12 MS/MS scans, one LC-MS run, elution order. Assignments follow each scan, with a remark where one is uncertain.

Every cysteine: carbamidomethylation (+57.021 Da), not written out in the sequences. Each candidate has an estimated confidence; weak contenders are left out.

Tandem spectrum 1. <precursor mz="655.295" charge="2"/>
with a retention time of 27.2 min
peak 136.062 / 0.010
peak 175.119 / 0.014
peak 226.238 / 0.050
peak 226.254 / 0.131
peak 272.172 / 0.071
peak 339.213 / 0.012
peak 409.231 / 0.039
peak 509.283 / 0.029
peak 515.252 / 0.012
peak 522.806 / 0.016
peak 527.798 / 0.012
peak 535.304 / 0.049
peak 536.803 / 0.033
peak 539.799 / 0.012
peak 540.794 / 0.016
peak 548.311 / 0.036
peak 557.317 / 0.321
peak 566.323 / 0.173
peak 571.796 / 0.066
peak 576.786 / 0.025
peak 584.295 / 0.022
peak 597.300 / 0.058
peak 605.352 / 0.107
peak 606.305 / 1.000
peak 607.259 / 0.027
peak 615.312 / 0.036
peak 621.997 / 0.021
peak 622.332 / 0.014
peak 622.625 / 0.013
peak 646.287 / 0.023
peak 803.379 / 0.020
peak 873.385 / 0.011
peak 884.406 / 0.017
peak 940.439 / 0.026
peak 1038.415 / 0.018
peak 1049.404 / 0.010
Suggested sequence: S[Phospho]LRTS[Phospho]PVHPR
Est. probability: 90%
Also possible: S[Phospho]LRT[Phospho]SPVHPR, probability 5%
Identified fragments (top candidate): 175.119 y1, 272.172 y2, 409.231 y3, 605.352 y5, 515.252 y8²⁺, 571.796 y9²⁺, 1038.415 b8, 522.806 y9-H3PO4²⁺, 339.213 b3-H3PO4, 607.259 b5-H3PO4, 803.379 b7-H3PO4, 940.439 b8-H3PO4, 606.305 precursor-H3PO4²⁺, 646.287 precursor-H2O²⁺

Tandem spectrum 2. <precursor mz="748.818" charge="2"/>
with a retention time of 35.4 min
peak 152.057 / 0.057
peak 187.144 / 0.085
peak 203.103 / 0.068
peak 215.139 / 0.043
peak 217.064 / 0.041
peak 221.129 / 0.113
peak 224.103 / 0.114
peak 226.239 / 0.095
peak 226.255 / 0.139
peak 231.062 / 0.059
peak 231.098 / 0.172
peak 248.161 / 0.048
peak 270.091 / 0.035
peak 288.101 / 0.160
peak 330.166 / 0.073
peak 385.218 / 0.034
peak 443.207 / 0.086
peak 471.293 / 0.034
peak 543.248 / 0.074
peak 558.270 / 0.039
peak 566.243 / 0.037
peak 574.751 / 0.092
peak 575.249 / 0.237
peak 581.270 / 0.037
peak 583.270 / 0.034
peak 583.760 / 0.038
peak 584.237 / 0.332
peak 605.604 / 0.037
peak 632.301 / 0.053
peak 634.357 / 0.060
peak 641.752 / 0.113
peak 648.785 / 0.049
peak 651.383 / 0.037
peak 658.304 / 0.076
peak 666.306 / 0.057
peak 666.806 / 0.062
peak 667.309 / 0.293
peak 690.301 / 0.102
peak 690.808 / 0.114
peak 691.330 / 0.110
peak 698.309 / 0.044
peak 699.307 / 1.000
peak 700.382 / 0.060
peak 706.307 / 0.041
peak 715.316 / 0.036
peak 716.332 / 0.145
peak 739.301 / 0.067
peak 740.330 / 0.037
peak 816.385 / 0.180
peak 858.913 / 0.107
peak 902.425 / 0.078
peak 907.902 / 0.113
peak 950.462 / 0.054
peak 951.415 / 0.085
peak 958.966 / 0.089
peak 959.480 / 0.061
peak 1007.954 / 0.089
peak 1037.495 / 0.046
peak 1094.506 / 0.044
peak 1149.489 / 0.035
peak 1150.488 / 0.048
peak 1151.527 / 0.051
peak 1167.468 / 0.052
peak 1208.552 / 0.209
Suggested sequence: TLDPSS[Phospho]PSPSDASR
Est. probability: 85%
Identified fragments: 632.301 y6, 816.385 y8, 1167.468 y11, 584.237 y11²⁺, 641.752 y12²⁺, 215.139 b2, 330.166 b3, 443.207 y9-H3PO4²⁺, 583.270 b6-H3PO4, 187.144 a2

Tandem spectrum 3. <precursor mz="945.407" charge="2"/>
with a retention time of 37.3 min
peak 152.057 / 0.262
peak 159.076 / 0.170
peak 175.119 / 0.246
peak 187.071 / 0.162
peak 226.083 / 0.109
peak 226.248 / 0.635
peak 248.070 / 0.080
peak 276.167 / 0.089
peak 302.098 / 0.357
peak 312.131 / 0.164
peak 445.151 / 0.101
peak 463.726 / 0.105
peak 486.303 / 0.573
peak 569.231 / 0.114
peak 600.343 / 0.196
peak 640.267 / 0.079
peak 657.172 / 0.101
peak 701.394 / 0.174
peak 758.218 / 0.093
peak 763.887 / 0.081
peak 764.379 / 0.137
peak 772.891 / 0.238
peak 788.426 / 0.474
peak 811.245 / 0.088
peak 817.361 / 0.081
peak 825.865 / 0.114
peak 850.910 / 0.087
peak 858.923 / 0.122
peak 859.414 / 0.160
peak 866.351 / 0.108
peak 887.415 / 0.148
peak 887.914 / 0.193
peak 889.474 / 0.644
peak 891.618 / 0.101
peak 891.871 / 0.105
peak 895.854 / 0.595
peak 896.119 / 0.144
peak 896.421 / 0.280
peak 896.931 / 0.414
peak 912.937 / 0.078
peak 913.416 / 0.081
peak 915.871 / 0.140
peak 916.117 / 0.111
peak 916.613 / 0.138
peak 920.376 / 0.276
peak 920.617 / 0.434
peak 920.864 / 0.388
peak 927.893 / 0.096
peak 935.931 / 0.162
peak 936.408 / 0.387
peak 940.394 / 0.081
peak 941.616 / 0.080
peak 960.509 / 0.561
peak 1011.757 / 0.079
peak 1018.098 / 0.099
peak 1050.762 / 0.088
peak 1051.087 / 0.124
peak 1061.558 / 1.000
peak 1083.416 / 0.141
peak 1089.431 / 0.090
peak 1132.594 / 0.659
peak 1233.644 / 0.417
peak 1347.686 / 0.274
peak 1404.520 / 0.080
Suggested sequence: SCS[Phospho]QNTATATSTNPTLR
Est. probability: 98%
Identified fragments: 175.119 y1, 486.303 y4, 600.343 y5, 701.394 y6, 788.426 y7, 889.474 y8, 960.509 y9, 1061.558 y10, 1132.594 y11, 1233.644 y12, 1347.686 y13, 248.070 b2, 657.172 b5, 758.218 b6, 1404.520 b13, 772.891 y15-H3PO4²⁺, 445.151 b4-H3PO4, 811.245 b7-H2O, 896.421 precursor-H3PO4²⁺, 936.408 precursor-H2O²⁺

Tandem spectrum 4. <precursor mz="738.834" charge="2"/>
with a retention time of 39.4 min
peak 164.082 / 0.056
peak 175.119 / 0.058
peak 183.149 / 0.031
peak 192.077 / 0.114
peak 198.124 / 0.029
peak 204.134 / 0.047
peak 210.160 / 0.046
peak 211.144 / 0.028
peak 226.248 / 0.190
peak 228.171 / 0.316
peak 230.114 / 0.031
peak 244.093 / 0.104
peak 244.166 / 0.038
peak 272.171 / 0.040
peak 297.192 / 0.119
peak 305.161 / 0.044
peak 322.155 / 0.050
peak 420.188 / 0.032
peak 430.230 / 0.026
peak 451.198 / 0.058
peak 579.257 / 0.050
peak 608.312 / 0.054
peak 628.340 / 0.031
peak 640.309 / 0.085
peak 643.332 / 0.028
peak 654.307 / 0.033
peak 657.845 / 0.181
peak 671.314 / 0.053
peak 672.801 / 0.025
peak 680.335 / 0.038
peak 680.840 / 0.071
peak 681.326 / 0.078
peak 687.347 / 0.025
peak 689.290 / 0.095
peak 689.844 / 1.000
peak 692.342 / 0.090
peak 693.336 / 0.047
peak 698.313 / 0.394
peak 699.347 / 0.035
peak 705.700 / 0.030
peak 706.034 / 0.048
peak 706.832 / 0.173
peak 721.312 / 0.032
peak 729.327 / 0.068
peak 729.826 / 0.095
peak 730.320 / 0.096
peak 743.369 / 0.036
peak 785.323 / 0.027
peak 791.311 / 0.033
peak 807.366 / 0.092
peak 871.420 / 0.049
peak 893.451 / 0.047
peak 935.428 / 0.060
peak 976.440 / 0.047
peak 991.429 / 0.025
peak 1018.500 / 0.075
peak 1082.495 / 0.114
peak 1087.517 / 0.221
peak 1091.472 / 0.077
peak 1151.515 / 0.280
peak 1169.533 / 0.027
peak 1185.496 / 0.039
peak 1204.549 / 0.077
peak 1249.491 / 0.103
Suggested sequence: VKS[Phospho]FQDLQEM[Oxidation]R
Est. probability: 99%
Identified fragments: 175.119 y1, 322.155 y2, 451.198 y3, 579.257 y4, 692.342 y5, 807.366 y6, 935.428 y7, 1082.495 y8, 1249.491 y9, 228.171 b2, 785.323 b6, 628.340 y5-CH4SO, 743.369 y6-CH4SO, 1018.500 y8-CH4SO, 1151.515 y9-H3PO4, 1185.496 y9-CH4SO, 640.309 y10-H3PO4²⁺, 210.160 b2-H2O, 211.144 b2-NH3, 297.192 b3-H3PO4, 687.347 b6-H3PO4, 689.844 precursor-H3PO4²⁺, 706.832 precursor-CH4SO²⁺, 729.826 precursor-H2O²⁺, 730.320 precursor-NH3²⁺, 244.093 int. QD

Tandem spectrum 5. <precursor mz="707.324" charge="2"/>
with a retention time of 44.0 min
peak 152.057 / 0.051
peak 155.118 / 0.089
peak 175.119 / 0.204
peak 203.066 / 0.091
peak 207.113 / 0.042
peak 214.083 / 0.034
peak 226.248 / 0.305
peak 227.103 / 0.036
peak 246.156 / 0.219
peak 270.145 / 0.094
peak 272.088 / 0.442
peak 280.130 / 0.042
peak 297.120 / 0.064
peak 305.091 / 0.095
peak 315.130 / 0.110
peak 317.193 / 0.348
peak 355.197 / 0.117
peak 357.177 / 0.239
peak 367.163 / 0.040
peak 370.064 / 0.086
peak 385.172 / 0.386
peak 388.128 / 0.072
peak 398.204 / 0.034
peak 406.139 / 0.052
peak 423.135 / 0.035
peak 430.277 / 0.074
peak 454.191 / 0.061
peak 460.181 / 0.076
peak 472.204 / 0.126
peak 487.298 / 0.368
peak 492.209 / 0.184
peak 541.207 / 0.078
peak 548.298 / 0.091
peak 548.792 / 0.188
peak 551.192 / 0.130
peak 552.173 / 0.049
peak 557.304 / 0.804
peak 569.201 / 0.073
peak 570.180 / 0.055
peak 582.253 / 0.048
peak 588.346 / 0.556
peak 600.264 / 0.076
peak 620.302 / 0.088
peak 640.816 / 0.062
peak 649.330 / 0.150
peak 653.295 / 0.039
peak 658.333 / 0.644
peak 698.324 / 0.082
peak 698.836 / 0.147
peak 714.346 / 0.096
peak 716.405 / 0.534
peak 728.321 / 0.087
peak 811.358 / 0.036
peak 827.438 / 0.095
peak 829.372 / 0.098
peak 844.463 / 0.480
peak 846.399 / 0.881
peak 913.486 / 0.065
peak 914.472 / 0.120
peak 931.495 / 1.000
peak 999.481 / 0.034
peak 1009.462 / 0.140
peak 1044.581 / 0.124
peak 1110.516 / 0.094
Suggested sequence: SDS[Phospho]LSQQTGLAAR
Est. probability: 98%
Identified fragments: 175.119 y1, 246.156 y2, 317.193 y3, 430.277 y4, 487.298 y5, 588.346 y6, 716.405 y7, 844.463 y8, 931.495 y9, 1044.581 y10, 203.066 b2, 370.064 b3, 570.180 b5, 827.438 y8-NH3, 913.486 y9-H2O, 914.472 y9-NH3, 557.304 y11-H3PO4²⁺, 272.088 b3-H3PO4, 385.172 b4-H3PO4, 472.204 b5-H3PO4, 552.173 b5-H2O, 600.264 b6-H3PO4, 728.321 b7-H3PO4, 829.372 b8-H3PO4, 999.481 b10-H3PO4, 658.333 precursor-H3PO4²⁺
Probable second peptide in the scan: SGCTYPEKPDFN/2 at m/z 707.80, with 280.130 y2, 305.091 b3, 406.139 b4, 492.209 y4, 569.201 b5, 620.302 y5, 846.399 y7, 1009.462 y8, 1110.516 y9

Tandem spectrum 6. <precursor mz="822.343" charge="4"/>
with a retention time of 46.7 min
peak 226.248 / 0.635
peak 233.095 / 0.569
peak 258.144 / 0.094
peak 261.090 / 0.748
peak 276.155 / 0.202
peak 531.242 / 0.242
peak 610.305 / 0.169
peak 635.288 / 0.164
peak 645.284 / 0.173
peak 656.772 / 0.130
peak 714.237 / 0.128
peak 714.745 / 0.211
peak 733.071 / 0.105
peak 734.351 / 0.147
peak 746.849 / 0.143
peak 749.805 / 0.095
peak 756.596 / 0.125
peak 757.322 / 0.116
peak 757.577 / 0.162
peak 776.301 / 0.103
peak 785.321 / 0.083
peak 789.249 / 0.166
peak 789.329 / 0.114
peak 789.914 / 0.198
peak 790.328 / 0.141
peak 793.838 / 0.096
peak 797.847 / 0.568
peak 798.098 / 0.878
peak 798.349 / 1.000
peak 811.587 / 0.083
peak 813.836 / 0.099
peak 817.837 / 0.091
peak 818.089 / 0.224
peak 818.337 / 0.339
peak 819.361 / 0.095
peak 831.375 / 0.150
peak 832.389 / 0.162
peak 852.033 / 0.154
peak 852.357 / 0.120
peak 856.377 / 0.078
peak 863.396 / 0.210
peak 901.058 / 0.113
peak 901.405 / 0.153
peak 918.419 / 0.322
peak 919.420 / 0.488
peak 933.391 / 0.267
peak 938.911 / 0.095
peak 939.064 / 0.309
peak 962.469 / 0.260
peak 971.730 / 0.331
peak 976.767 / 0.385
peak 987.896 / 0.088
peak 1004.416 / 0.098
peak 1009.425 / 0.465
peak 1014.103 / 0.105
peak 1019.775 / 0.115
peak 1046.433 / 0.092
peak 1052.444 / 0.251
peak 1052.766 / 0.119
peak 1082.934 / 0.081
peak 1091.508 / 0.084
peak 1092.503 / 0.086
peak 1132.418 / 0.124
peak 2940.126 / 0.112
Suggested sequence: MEIDDEGKQHEGES[Phospho]ETGDKEVEVTEEEK
Est. probability: 95%
Identified fragments: 276.155 y2, 635.288 y5, 734.351 y6, 863.396 y7, 962.469 y8, 1091.508 y9, 610.305 y10²⁺, 746.849 y13²⁺, 987.896 y17²⁺, 1052.444 y18²⁺, 790.328 y20³⁺, 852.033 y22³⁺, 933.391 y24³⁺, 971.730 y25³⁺, 1009.425 y26³⁺, 757.322 y26⁴⁺, 261.090 b2, 1046.433 b9, 656.772 b11²⁺, 749.805 b13²⁺, 1004.416 b26³⁺, 258.144 y2-H2O, 938.911 y17-H3PO4²⁺, 233.095 a2, 797.847 precursor-H3PO4⁴⁺, 817.837 precursor-H2O⁴⁺, 818.089 precursor-NH3⁴⁺, 757.577 y26⁴⁺ iso1, 798.098 precursor-H3PO4⁴⁺ iso1, 798.349 precursor-H3PO4⁴⁺ iso2, 818.337 precursor-NH3⁴⁺ iso1, 1092.503 y9 iso1

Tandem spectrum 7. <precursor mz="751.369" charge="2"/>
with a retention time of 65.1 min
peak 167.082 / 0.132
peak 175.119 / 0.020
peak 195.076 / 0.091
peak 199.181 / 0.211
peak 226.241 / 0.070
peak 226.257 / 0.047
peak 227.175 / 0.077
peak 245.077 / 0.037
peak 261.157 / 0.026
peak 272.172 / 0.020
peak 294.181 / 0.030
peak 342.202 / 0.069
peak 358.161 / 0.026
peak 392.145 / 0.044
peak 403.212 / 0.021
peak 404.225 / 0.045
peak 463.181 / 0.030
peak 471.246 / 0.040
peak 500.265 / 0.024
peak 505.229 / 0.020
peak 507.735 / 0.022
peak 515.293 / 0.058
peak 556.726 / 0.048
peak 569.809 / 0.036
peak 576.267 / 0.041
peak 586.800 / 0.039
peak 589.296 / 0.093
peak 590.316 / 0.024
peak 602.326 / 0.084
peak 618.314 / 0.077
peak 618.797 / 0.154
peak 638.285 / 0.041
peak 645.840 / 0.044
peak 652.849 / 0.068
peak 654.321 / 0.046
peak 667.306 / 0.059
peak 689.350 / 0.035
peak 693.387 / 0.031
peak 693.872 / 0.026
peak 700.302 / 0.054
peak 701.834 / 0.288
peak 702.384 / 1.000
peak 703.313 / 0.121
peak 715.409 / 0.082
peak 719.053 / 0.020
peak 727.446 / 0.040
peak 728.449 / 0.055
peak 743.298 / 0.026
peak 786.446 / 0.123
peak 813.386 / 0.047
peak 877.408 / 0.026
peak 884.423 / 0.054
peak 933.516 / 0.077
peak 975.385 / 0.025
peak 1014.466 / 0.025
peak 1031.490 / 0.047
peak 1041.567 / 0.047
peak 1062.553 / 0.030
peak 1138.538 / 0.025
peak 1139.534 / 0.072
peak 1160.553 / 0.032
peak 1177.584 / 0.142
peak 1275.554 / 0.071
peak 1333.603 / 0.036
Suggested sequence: LIDEFALSGS[Phospho]KNK
Est. probability: 90%
Also possible: LIDEFALS[Phospho]GSKNK, probability 10%
Identified fragments (top candidate): 261.157 y2, 700.302 y6, 813.386 y7, 884.423 y8, 1031.490 y9, 1275.554 y11, 638.285 y11²⁺, 227.175 b2, 342.202 b3, 471.246 b4, 618.314 b5, 689.350 b6, 515.293 y5-H3PO4, 602.326 y6-H3PO4, 715.409 y7-H3PO4, 786.446 y8-H3PO4, 933.516 y9-H3PO4, 1014.466 y9-NH3, 507.735 y9-NH3²⁺, 1062.553 y10-H3PO4, 1177.584 y11-H3PO4, 589.296 y11-H3PO4²⁺, 645.840 y12-H3PO4²⁺, 199.181 a2, 590.316 a5, 702.384 precursor-H3PO4²⁺, 245.077 int. DE, 358.161 int. IDE, 392.145 int. DEF, 463.181 int. DEFA, 505.229 int. IDEF

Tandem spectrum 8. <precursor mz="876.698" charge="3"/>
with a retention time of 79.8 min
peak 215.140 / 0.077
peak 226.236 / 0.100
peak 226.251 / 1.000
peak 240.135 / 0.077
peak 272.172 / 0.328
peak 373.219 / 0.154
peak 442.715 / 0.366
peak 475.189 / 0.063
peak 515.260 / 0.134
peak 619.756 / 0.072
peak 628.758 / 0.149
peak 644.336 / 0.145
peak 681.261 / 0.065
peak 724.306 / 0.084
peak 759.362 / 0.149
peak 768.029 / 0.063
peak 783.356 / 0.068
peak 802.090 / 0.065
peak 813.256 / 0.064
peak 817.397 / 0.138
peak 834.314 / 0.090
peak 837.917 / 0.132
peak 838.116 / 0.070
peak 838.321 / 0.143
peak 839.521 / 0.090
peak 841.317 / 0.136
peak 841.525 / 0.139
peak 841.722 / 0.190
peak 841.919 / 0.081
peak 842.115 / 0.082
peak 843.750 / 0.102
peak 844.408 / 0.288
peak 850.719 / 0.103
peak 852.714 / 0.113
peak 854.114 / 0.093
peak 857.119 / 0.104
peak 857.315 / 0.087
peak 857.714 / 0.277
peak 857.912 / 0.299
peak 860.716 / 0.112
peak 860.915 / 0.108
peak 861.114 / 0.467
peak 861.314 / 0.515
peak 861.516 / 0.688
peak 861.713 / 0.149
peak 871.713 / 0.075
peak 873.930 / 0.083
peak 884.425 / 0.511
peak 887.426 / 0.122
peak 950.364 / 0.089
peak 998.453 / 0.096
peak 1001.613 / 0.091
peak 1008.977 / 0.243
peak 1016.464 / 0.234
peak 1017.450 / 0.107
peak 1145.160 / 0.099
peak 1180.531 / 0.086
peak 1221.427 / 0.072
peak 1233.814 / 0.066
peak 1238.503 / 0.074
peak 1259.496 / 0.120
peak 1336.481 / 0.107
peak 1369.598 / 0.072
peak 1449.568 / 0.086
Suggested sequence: S[Phospho]NYDKEQFEDLYEQDGDVTPR
Est. probability: 80%
Also possible: SNYDKEQFEDLY[Phospho]EQDGDVTPR, probability 10%
Identified fragments (top candidate): 272.172 y2, 373.219 y3, 644.336 y6, 759.362 y7, 887.426 y8, 1016.464 y9, 1221.427 b9, 1336.481 b10, 1449.568 b11, 998.453 y9-H2O, 1238.503 b10-H3PO4, 619.756 b10-H3PO4²⁺

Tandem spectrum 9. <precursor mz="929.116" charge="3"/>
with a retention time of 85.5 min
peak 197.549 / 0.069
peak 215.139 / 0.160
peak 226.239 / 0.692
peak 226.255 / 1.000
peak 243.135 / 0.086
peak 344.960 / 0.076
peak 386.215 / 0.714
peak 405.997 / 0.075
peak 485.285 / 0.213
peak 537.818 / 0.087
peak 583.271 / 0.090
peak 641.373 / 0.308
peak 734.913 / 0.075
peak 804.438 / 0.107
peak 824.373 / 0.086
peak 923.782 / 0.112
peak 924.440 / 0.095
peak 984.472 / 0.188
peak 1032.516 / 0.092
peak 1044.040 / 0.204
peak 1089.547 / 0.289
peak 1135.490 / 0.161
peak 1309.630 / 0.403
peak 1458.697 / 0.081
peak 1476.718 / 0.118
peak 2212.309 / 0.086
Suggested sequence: ELSSTT[Phospho]PNRSPLIGYGNNYGVVPNR
Est. probability: 30%
Also possible: ELSS[Phospho]TTPNRSPLIGYGNNYGVVPNR, probability 25%; ELS[Phospho]STTPNRSPLIGYGNNYGVVPNR, probability 25%; ELSST[Phospho]TPNRSPLIGYGNNYGVVPNR, probability 10%
Identified fragments (top candidate): 386.215 y3, 485.285 y4, 641.373 y6, 804.438 y7, 1032.516 y9, 1089.547 y10, 1309.630 y12, 1044.040 y19²⁺, 243.135 b2, 1476.718 b13, 1135.490 b10-H2O, 1458.697 b13-H2O, 215.139 a2

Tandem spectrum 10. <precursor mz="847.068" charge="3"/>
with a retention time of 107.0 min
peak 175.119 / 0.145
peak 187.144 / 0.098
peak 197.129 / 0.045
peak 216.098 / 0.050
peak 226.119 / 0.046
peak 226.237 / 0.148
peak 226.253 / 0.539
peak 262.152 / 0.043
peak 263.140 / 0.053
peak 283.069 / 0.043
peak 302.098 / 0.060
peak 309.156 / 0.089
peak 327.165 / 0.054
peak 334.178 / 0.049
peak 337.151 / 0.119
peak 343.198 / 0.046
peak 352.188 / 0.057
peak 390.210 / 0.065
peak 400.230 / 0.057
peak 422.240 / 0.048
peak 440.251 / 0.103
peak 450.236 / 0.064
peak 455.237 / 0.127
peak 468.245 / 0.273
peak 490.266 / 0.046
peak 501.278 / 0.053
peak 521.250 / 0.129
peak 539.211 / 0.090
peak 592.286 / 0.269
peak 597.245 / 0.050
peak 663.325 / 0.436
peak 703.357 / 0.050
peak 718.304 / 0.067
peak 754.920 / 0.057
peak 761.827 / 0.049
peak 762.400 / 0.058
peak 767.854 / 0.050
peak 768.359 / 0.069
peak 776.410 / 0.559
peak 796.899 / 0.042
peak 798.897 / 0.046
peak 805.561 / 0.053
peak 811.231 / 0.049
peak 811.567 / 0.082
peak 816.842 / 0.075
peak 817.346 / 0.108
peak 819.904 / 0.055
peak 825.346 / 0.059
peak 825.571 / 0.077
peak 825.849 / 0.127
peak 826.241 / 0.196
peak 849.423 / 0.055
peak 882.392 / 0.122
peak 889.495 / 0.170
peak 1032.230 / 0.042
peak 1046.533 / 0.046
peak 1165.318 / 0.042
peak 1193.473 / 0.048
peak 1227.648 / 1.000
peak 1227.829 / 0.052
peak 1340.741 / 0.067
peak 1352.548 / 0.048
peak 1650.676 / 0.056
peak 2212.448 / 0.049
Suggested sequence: DGEATT[Phospho]PPKTDIESQILAAMQSR
Est. probability: 70%
Also possible: DGEAT[Phospho]TPPKTDIESQILAAMQSR, probability 20%; DGEATTPPKT[Phospho]DIESQILAAMQSR, probability 5%
Identified fragments (top candidate): 175.119 y1, 262.152 y2, 390.210 y3, 521.250 y4, 592.286 y5, 663.325 y6, 776.410 y7, 889.495 y8, 302.098 b3, 1193.473 b11, 597.245 b11²⁺, 718.304 b13²⁺, 761.827 b14²⁺, 825.849 b15²⁺, 882.392 b16²⁺, 816.842 b15-H2O²⁺, 817.346 b15-H2O²⁺ iso1

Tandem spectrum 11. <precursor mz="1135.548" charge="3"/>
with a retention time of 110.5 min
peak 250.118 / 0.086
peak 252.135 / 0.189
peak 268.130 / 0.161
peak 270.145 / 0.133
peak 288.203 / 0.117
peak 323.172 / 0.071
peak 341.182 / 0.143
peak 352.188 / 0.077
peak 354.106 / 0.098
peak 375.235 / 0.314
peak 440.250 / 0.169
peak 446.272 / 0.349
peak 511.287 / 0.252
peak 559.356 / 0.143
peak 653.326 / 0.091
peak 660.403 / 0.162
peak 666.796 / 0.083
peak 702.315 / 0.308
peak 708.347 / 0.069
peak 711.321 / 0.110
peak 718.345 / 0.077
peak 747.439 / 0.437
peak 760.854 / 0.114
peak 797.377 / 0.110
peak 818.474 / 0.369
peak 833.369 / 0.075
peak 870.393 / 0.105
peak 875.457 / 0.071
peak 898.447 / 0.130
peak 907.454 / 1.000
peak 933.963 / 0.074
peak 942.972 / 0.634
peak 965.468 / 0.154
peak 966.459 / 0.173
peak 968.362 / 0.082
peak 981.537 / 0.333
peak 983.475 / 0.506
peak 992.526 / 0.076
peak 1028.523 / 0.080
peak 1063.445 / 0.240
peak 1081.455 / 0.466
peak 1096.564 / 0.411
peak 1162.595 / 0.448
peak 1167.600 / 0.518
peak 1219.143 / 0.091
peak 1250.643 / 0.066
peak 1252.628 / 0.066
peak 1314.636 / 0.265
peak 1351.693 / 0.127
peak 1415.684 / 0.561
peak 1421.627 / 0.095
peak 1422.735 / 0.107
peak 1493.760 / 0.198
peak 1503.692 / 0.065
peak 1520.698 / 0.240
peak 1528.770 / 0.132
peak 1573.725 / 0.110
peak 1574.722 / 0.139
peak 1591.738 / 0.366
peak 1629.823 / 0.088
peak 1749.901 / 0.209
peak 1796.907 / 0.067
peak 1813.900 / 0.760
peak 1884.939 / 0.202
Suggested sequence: SVS[Phospho]PTSNSQLPATAVAPSTLTM[Oxidation]ADYASTLASLR
Est. probability: 60%
Also possible: S[Phospho]VSPTSNSQLPATAVAPSTLTM[Oxidation]ADYASTLASLR, probability 30%
Identified fragments (top candidate): 288.203 y2, 375.235 y3, 446.272 y4, 559.356 y5, 660.403 y6, 747.439 y7, 818.474 y8, 981.537 y9, 1096.564 y10, 1167.600 y11, 1314.636 y12, 1415.684 y13, 708.347 y13²⁺, 1528.770 y14, 1629.823 y15, 1813.900 y17, 907.454 y17²⁺, 1884.939 y18, 942.972 y18²⁺, 1162.595 y23²⁺, 1219.143 y24²⁺, 354.106 b3, 1081.455 b10, 1421.627 b14, 1520.698 b15, 1591.738 b16, 1250.643 y12-CH4SO, 1351.693 y13-CH4SO, 1749.901 y17-CH4SO, 875.457 y17-CH4SO²⁺, 898.447 y17-H2O²⁺, 933.963 y18-H2O²⁺, 870.393 b9-H3PO4, 983.475 b10-H3PO4, 1063.445 b10-H2O, 1252.628 b13-H3PO4, 1422.735 b15-H3PO4, 1493.760 b16-H3PO4, 1573.725 b16-H2O, 1574.722 b16-NH3, 252.135 int. PAT-H2O, 270.145 int. PAT, 341.182 int. PATA, 440.250 int. PATAV, 511.287 int. PATAVA

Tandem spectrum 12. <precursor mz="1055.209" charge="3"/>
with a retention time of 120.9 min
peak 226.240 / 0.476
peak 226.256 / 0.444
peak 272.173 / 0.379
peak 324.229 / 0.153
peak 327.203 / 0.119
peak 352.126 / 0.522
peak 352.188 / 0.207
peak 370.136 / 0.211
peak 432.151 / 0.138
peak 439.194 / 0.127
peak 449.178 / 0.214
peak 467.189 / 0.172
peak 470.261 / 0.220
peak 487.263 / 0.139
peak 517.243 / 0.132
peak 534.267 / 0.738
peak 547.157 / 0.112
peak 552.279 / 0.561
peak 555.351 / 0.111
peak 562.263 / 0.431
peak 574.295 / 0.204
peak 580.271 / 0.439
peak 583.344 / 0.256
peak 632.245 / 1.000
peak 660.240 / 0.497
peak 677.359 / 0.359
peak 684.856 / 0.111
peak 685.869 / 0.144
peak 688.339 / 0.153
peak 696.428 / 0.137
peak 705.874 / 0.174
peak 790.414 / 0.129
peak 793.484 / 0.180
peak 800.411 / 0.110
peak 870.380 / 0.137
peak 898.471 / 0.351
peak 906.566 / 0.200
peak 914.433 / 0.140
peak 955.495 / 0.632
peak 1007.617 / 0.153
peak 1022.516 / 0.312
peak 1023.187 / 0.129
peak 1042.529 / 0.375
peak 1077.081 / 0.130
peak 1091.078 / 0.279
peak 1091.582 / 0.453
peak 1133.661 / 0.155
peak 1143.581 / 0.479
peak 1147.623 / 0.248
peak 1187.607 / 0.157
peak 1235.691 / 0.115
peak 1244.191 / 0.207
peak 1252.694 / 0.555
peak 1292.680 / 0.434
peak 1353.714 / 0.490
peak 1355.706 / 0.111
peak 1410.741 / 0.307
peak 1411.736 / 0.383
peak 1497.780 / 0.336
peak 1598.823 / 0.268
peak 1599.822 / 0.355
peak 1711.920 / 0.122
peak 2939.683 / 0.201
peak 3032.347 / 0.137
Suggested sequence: [Gln->pyro-Glu]-QNS[Phospho]GPIPILPTTGLITSGPITSGPLNSSGAPR
Est. probability: 70%
Also possible: [Gln->pyro-Glu]-QNSGPIPILPT[Phospho]TGLITSGPITSGPLNSSGAPR, probability 15%; [Gln->pyro-Glu]-QNSGPIPILPTT[Phospho]GLITSGPITSGPLNSSGAPR, probability 10%
Identified fragments (top candidate): 272.173 y2, 487.263 y5, 574.295 y6, 688.339 y7, 898.471 y9, 955.495 y10, 1042.529 y11, 1143.581 y12, 1353.714 y14, 677.359 y14²⁺, 1410.741 y15, 705.874 y15²⁺, 1497.780 y16, 1598.823 y17, 1711.920 y18, 1091.078 y23²⁺, 1147.623 y24²⁺, 1252.694 y26²⁺, 547.157 b5, 660.240 b6, 870.380 b8, 1244.191 y26-NH3²⁺, 352.126 b4-H3PO4, 449.178 b5-H3PO4, 562.263 b6-H3PO4, 632.245 a6, 324.229 int. IPI, 470.261 int. PTTGL, 583.344 int. PTTGLI, 1091.582 y23²⁺ iso1, 1411.736 y15 iso1, 1599.822 y17 iso1

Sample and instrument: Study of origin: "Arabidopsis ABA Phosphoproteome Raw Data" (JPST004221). The sample was taken from Arabidopsis thaliana. Phosphopeptides enriched by HAMMOC (hydroxy acid-modified metal oxide chromatography); label-free quantification by data-dependent acquisition on a Q Exactive. Recorded for this sample: strain: Col-0; genotype: wild type; material: root; treatment: abscisic acid (ABA); dose: 50 µM; time: 0 min; extract: phosphopeptide enrichment (HAMMOC). The sample was digested using trypsin. MS instrument: Q Exactive | fragmentation: HCD.